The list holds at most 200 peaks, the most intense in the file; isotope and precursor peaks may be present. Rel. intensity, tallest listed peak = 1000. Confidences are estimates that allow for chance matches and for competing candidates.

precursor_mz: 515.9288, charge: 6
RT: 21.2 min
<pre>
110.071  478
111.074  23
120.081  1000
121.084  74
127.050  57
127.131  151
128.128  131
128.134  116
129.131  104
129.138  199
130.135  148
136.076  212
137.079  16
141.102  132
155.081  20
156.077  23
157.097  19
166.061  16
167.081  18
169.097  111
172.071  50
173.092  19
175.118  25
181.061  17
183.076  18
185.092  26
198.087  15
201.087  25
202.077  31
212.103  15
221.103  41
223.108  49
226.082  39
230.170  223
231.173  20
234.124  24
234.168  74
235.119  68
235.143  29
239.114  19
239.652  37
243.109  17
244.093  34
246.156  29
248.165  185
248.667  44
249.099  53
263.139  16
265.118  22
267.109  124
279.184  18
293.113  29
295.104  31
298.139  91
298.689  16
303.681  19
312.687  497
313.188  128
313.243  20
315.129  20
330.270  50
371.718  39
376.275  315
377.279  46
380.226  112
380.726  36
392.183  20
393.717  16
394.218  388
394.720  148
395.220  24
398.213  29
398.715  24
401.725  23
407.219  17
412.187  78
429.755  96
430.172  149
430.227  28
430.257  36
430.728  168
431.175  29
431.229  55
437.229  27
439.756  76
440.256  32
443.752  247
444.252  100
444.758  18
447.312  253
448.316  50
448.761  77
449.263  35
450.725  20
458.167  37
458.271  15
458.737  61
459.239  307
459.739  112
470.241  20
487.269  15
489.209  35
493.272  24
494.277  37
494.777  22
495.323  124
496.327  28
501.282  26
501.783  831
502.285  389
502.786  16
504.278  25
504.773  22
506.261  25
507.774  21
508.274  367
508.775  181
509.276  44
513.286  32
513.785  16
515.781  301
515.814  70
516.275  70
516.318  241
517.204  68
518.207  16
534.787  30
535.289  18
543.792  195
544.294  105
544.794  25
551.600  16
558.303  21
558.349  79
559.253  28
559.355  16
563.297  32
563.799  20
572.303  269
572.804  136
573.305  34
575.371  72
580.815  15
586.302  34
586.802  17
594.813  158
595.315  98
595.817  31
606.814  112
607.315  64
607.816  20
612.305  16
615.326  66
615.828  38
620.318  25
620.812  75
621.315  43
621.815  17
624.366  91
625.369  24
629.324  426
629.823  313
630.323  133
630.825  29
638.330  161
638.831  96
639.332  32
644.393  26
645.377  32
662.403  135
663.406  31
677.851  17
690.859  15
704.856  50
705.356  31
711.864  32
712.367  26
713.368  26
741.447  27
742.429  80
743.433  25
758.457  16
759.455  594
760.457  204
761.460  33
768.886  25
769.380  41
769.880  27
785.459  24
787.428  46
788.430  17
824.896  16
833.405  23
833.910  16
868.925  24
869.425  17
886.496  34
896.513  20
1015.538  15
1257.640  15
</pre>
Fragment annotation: 376.275 [y1] | 447.312 [y2] | 575.371 [y3] | 662.403 [y4] | 759.455 [y5] | 896.513 [y6] | 448.761 [y6^2] | 513.286 [y7^2] | 594.813 [y8^2] | 638.330 [y9^2] | 711.864 [y10^2] | 768.886 [y11^2] | 833.405 [y12^2] | 868.925 [y13^2] | 495.323 [b2] | 248.165 [b2^2] | 624.366 [b3] | 312.687 [b3^2] | 787.428 [b4] | 394.218 [b4^2] | 886.496 [b5] | 443.752 [b5^2] | 1015.538 [b6] | 508.274 [b6^2] | 543.792 [b7^2] | 572.303 [b8^2] | 1257.640 [b9] | 629.324 [b9^2] | 677.851 [b10^2] | 713.368 [b11^2] | 558.349 [y3-17] | 644.393 [y4-18] | 645.377 [y4-17] | 741.447 [y5-18] | 742.429 [y5-17] | 371.718 [y5-17^2] | 439.756 [y6-18^2] | 504.278 [y7-18^2] | 504.773 [y7-17^2] | 586.302 [y8-17^2] | 824.896 [y12-17^2] | 239.652 [b2-17^2] | 303.681 [b3-18^2] | 534.787 [b7-18^2] | 563.297 [b8-18^2] | 620.318 [b9-18^2] | 620.812 [b9-17^2] | 704.856 [b11-17^2] | 769.380 [b12-17^2] | 330.270 [a1] | 141.102 [int PA-28] | 157.097 [int PS-28] | 167.081 [int PS-18] | 169.097 [int PA] | 172.071 [int GN] | 173.092 [int EA-28] | 183.076 [int EA-18] | 185.092 [int PS] | 201.087 [int EA] | 212.103 [int NP] | 226.082 [int EN-18] | 235.119 [int HP] | 235.143 [int YV-28] | 239.114 [int HE-28] | 243.109 [int AGN] | 244.093 [int EN] | 249.099 [int HE-18] | 263.139 [int YV] | 265.118 [int EY-28] | 267.109 [int HE] | 293.113 [int EY] | 298.139 [int PAE] | 315.129 [int AEN] | 392.183 [int EYV] | 430.172 [int HEY] | 517.204 [int SYEH] | 559.253 [int PAENF] | 110.071 [immonium H] | 120.081 [immonium F] | 136.076 [immonium Y] | 230.170 [cleaved tag] | 127.131 [reporter] | 128.128 [reporter] | 128.134 [reporter] | 129.131 [reporter] | 129.138 [reporter] | 130.135 [reporter] | 111.074 [immonium H M+1] | 121.084 [immonium F M+1] | 137.079 [immonium Y M+1] | 231.173 [cleaved tag M+1] | 248.667 [b2^2 M+1] | 313.188 [b3^2 M+1] | 377.279 [y1 M+1] | 394.720 [b4^2 M+1] | 395.220 [b4^2 M+2] | 440.256 [y6-18^2 M+1] | 444.252 [b5^2 M+1] | 448.316 [y2 M+1] | 449.263 [y6^2 M+1] | 496.327 [b2 M+1] | 508.775 [b6^2 M+1] | 509.276 [b6^2 M+2] | 513.785 [y7^2 M+1] | 518.207 [int SYEH M+1] | 535.289 [b7-18^2 M+1] | 544.294 [b7^2 M+1] | 544.794 [b7^2 M+2] | 559.355 [y3-17 M+1] | 563.799 [b8-18^2 M+1] | 572.804 [b8^2 M+1] | 573.305 [b8^2 M+2] | 586.802 [y8-17^2 M+1] | 595.315 [y8^2 M+1] | 595.817 [y8^2 M+2] | 621.315 [b9-17^2 M+1] | 621.815 [b9-17^2 M+2] | 625.369 [b3 M+1] | 629.823 [b9^2 M+1] | 630.323 [b9^2 M+2] | 630.825 [b9^2 M+3] | 638.831 [y9^2 M+1] | 639.332 [y9^2 M+2] | 663.406 [y4 M+1] | 705.356 [b11-17^2 M+1] | 712.367 [y10^2 M+1] | 743.433 [y5-17 M+1] | 760.457 [y5 M+1] | 761.460 [y5 M+2] | 769.880 [b12-17^2 M+1] | 788.430 [b4 M+1] | 833.910 [y12^2 M+1] | 869.425 [y13^2 M+1]
Ranked matches:
#1 [+229.1629]-KHEYVEAGNPAENFSYEHPSQAK[+229.1629] (prob. 90%)
#2 K[+229.1629]HEYVEAGNPAENFSYEHPSQAK[+229.1629] (prob. 5%)
Modified residues: a TMT 6/10/11-plex tag on the N-terminus and a TMT 6/10/11-plex tag on K23
Mass error: +1.4 ppm
Matched intensity: 74%
Backbone bonds with an ion: 21 of 22
Precursor neutral mass: 3089.529 Da
Residues whose order the peaks leave open: K1-H2

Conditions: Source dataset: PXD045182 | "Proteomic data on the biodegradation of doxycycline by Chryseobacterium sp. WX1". Taxon: Chryseobacterium sp. P567. Conditions of this sample: strain: WX1; material: cells; time: 24 h; medium: doxycycline degradation medium. Proteolysis was carried out with trypsin. Instrument used: Orbitrap Exploris 480. Fragmentation used: HCD.